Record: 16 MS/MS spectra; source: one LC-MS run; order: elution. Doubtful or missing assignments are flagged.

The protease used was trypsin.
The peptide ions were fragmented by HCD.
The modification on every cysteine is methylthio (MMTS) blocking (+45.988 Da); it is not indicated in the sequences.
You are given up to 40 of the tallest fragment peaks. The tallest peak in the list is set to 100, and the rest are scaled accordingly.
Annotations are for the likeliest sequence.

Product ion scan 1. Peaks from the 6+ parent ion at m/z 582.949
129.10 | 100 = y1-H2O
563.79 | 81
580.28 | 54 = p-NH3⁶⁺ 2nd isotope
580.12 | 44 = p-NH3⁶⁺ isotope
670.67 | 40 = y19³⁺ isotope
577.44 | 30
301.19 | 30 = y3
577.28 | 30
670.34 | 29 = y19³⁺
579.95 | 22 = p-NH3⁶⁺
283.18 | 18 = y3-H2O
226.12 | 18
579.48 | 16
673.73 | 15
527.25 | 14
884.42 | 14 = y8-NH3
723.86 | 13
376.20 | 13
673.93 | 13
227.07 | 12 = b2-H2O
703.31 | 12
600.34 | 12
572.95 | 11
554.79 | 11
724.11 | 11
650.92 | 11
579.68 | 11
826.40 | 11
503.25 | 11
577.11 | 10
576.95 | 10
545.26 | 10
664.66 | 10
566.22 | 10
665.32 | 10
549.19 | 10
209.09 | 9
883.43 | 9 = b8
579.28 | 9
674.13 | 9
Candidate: EDNNKPGKEDNNKPGQEDGNKPGKEDNNKPGK selected as M+1
Reliability: tentative

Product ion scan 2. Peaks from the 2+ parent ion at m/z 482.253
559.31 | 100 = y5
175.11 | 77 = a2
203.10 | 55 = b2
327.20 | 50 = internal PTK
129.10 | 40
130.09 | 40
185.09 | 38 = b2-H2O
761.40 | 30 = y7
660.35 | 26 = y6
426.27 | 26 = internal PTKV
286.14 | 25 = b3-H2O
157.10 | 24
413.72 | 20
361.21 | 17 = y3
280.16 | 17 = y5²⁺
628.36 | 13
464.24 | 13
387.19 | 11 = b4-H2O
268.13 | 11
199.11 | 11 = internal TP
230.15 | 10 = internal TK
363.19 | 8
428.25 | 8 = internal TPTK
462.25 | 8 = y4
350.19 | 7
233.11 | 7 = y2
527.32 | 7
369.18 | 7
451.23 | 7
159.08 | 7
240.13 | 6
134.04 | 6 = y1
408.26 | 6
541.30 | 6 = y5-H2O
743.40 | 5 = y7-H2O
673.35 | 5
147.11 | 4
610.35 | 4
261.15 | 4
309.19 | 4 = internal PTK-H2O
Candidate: TTTTPTKVD
Reliability: confident
Elemental formula: C40H70N10O17; Intensity explained: 70%

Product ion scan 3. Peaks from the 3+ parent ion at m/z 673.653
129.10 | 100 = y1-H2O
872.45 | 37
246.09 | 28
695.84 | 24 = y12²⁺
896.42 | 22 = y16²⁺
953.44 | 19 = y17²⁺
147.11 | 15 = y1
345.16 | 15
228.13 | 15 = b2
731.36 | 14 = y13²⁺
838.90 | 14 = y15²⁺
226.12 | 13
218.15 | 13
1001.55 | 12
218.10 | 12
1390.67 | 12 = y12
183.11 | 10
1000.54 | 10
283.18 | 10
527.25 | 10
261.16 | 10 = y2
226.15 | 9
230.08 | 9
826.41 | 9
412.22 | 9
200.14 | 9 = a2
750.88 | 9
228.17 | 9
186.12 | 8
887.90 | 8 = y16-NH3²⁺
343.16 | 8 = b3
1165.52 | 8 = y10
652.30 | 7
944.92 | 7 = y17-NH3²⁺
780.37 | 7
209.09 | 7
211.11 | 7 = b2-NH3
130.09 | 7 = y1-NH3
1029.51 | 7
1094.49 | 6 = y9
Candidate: LNDSQAPKAEAQQN(+0.98)N(+0.98)FNK
Reliability: doubtful
Not ruled out: LNDSQAPKAEAQQ(+0.98)N(+0.98)NFNK [doubtful]; LNDSQAPKAEAQ(+0.98)QN(+0.98)NFNK [doubtful]; LNDSQAPKAEAQQ(+0.98)NN(+0.98)FNK [doubtful]

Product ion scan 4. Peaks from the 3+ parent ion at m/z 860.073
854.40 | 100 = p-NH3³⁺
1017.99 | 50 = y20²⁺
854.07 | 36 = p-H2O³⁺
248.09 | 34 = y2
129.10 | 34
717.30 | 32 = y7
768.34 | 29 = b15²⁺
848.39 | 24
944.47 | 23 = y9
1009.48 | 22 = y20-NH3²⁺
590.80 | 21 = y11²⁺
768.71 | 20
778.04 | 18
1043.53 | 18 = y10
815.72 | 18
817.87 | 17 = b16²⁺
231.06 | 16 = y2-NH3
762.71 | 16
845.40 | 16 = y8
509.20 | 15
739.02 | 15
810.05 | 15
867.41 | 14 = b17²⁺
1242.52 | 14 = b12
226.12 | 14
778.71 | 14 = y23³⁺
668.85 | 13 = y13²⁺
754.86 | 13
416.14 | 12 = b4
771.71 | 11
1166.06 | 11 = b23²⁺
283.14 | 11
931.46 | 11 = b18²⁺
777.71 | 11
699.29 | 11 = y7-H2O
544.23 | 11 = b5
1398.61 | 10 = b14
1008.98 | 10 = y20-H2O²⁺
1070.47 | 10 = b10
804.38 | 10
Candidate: EDGNKPGKEDGN(+0.98)GVHVVKPGDTVND
Reliability: fairly confident
Elemental formula: C106H168N32O43; Intensity explained: 70%; Organism: Staphylococcus aureus

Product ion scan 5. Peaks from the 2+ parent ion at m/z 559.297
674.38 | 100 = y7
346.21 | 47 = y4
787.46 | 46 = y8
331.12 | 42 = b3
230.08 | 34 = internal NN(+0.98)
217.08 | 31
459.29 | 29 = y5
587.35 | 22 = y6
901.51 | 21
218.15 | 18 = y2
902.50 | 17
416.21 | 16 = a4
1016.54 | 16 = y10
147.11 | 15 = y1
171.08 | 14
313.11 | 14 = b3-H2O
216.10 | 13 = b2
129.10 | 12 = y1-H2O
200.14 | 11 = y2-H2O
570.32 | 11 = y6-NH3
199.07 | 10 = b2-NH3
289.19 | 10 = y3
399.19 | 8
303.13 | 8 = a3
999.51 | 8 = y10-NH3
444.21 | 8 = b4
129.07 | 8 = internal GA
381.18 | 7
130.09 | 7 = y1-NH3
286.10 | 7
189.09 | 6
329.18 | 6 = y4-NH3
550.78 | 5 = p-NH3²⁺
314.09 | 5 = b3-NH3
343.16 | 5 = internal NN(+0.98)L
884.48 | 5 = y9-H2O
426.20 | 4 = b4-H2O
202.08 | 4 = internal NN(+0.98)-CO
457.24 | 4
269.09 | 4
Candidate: TNN(+0.98)LSQIGAAK
Reliability: tentative
Not ruled out: TN(+0.98)NLSQIGAAK [tentative]

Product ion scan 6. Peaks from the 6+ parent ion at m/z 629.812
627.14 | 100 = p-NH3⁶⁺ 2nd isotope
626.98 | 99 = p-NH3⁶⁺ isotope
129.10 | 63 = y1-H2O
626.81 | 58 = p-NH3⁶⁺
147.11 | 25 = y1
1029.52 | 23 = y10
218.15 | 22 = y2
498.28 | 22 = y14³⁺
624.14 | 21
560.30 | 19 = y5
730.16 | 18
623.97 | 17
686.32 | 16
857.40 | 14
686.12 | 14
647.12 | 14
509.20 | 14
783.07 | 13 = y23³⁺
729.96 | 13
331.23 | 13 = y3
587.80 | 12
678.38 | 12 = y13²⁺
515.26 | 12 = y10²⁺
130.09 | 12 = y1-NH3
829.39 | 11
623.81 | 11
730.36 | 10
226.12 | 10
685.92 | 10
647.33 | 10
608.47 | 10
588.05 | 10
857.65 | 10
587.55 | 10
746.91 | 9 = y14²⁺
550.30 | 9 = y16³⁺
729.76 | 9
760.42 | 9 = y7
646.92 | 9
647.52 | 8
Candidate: EDNNKPGKEDGNKPGKEDGN(+0.98)GVHVVKPGDTVNDIAK selected as M+1
Reliability: tentative
Not ruled out: EDNNKPGKEDGN(+0.98)KPGKEDGNGVHVVKPGDTVNDIAK selected as M+1 [doubtful]; EDNN(+0.98)KPGKEDGNKPGKEDGNGVHVVKPGDTVNDIAK selected as M+1 [doubtful]; EDN(+0.98)NKPGKEDGNKPGKEDGNGVHVVKPGDTVNDIAK selected as M+1 [doubtful]

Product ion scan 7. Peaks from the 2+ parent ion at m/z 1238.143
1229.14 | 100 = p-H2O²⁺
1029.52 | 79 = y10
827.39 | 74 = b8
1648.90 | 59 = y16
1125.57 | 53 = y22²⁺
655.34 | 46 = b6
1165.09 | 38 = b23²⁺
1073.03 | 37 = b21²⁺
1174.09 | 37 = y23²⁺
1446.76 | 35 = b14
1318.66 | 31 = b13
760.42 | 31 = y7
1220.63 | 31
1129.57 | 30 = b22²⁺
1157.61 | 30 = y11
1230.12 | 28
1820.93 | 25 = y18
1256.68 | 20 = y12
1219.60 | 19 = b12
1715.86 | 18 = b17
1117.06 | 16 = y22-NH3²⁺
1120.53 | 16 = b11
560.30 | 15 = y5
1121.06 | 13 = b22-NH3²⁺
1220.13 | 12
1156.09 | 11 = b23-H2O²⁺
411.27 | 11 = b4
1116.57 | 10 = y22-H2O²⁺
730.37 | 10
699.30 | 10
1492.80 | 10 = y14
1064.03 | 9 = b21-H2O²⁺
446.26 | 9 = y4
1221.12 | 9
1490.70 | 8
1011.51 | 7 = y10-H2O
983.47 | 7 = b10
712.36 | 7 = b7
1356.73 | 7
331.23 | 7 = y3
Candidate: KPGKEDGN(+0.98)GVHVVKPGDTVNDIAK
Reliability: confident
Elemental formula: C106H175N31O37; Intensity explained: 89%; Organism: Staphylococcus aureus

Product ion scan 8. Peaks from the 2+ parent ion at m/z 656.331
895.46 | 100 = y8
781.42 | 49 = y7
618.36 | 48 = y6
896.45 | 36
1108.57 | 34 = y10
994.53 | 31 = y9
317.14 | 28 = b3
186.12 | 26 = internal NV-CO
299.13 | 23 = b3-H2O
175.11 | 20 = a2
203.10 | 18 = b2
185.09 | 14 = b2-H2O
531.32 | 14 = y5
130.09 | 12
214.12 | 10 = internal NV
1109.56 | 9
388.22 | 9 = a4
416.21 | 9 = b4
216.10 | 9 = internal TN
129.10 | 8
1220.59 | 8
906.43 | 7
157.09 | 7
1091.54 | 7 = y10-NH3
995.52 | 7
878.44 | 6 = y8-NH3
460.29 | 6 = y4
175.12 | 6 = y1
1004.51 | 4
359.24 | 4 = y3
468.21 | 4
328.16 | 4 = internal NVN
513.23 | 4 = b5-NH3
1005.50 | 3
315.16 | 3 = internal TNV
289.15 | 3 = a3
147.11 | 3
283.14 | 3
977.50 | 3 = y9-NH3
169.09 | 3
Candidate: TTNVNYSATALR selected as M+1
Reliability: leaning
Not ruled out: TTNVN(+0.98)YSATALR [doubtful]

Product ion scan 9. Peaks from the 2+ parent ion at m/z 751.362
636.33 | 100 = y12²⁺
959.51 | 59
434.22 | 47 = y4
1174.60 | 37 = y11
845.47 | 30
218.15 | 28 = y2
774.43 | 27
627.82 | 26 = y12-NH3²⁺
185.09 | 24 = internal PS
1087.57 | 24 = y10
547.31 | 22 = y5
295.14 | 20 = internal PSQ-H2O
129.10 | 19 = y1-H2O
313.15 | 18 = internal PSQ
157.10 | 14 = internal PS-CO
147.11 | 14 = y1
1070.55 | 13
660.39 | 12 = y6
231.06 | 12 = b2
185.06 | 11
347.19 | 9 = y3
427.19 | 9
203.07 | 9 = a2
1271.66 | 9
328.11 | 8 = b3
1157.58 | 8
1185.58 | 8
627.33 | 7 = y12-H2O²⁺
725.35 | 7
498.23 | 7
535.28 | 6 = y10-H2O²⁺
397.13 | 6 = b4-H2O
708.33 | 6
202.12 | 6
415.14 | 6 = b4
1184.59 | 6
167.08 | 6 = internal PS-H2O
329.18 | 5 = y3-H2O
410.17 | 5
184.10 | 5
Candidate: DDPSQSPN(+0.98)LLSEAK
Reliability: leaning

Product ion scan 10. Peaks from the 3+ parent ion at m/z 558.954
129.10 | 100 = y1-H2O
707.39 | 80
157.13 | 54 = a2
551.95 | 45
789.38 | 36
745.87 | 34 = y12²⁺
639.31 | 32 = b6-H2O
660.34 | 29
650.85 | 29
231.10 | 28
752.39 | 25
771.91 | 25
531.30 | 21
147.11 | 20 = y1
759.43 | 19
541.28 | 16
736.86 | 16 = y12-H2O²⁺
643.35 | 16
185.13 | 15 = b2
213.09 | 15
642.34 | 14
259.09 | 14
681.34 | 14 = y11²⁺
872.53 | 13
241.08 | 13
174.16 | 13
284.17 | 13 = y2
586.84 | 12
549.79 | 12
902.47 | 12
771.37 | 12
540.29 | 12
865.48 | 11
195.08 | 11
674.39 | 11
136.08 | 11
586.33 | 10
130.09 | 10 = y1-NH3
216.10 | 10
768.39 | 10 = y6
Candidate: ALEDLDHLN(+0.98)QQIHK
Reliability: doubtful
Not ruled out: ALEDLDHLNQ(+0.98)QIHK [doubtful]; ALEDLDHLNQQ(+0.98)IHK [doubtful]

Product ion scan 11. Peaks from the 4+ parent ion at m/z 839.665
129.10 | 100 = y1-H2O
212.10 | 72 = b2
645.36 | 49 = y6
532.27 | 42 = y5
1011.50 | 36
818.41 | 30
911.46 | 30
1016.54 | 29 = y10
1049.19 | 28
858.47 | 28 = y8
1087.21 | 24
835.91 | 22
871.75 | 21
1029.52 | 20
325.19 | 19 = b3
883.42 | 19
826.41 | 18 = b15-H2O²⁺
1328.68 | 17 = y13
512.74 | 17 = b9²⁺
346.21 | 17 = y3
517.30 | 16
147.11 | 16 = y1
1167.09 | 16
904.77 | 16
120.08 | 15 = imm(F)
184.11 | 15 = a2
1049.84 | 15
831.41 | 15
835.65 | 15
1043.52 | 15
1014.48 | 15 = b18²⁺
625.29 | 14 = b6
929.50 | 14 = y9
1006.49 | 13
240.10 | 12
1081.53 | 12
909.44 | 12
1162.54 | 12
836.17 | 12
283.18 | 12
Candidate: PNLNADQRN(+0.98)GFIQSLKDDPSQSANVLGEAQK
Reliability: leaning

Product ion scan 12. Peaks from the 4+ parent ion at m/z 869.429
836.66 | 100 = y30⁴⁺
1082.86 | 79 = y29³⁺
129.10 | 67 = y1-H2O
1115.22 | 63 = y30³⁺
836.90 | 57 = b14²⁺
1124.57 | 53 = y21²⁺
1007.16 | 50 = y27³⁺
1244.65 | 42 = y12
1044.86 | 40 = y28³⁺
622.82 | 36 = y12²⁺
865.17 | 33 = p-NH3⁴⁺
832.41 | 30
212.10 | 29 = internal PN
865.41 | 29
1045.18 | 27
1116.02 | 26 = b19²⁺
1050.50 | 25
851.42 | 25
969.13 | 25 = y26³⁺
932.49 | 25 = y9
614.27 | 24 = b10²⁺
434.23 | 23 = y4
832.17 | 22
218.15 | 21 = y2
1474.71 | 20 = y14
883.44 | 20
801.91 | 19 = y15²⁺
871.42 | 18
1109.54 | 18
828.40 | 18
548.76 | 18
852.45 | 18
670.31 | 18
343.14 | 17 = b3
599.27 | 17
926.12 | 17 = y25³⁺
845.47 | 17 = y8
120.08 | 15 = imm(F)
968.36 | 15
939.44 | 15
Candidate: MPNLNEEQRN(+0.98)GFIQSLKDDPSQSANLLSEAK
Reliability: leaning
Not ruled out: MPNLN(+0.98)EEQRNGFIQSLKDDPSQSANLLSEAK [doubtful]

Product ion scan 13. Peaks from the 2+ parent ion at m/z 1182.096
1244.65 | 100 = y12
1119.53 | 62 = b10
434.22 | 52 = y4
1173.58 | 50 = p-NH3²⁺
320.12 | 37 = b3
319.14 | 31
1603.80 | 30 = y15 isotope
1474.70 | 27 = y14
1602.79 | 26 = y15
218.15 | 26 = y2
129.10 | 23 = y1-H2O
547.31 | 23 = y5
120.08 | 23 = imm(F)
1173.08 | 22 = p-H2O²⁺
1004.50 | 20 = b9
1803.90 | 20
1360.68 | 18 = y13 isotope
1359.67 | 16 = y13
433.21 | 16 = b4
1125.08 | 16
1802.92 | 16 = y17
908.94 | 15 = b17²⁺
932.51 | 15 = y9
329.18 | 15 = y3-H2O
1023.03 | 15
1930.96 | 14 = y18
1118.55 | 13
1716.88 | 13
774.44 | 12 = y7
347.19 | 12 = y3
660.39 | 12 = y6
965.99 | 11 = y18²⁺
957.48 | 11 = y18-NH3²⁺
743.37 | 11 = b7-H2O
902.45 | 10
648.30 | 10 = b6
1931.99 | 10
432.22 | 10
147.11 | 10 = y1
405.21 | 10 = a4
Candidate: N(+0.98)GFIQSLKDDPSQSANLLSEAK
Reliability: fairly confident
Elemental formula: C101H163N27O38; Intensity explained: 85%

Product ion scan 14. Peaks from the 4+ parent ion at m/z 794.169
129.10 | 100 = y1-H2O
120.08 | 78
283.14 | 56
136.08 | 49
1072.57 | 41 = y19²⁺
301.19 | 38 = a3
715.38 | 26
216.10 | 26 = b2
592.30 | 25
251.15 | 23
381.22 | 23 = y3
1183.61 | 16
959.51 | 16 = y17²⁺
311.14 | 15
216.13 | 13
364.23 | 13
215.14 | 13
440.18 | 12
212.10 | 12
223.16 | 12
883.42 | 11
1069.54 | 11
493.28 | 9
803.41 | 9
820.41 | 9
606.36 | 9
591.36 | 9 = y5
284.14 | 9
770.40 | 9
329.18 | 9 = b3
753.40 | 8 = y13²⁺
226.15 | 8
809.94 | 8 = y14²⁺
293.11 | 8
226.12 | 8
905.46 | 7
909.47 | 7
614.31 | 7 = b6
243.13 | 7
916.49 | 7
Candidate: TNLEGVTITTPQ(+0.98)ADLIDDVEVTKQPIPHK
Reliability: fairly confident
Elemental formula: C139H229N35O49; Intensity explained: 37%

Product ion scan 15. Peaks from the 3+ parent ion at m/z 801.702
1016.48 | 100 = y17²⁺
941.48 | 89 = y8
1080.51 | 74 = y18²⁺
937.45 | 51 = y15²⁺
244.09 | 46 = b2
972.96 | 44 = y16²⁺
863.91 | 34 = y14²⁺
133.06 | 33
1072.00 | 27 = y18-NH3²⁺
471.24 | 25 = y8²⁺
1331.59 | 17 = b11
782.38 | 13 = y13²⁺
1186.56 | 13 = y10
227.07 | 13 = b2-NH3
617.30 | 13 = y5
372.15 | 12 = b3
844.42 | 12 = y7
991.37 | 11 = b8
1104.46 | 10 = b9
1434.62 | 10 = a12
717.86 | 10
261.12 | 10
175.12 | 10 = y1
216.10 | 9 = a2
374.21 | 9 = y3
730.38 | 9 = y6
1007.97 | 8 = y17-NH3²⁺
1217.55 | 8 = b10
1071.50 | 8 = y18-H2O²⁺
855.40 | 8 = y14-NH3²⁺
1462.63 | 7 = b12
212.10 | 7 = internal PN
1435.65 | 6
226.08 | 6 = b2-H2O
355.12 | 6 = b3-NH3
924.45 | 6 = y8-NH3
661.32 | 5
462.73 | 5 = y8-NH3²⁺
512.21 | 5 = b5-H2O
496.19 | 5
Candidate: DQQSAFYEILNMPNLNEAQR + a sodium ion in place of a proton (+21.982 Da) (site open)
Reliability: fairly confident

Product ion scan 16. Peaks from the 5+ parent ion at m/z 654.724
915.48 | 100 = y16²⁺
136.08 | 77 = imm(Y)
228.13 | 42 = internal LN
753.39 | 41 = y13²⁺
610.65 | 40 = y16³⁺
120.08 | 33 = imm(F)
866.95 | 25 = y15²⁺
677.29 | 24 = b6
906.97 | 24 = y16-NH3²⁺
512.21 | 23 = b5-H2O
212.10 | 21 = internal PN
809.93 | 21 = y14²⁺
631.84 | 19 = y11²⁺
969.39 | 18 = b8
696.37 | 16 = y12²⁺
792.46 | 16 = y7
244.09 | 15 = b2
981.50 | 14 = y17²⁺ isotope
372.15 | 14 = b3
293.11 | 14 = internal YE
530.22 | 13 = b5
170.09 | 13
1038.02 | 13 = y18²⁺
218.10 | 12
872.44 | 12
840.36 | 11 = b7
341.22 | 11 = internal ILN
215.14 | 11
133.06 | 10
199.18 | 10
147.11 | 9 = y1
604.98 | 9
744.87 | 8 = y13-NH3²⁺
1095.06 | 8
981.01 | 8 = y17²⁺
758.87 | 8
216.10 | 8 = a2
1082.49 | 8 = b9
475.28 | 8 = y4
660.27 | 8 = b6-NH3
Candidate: DQQSAFYEILNMPNLNEAQRN(+0.98)GFIQSLK
Reliability: fairly confident
Elemental formula: C143H221N39O47S; Intensity explained: 88%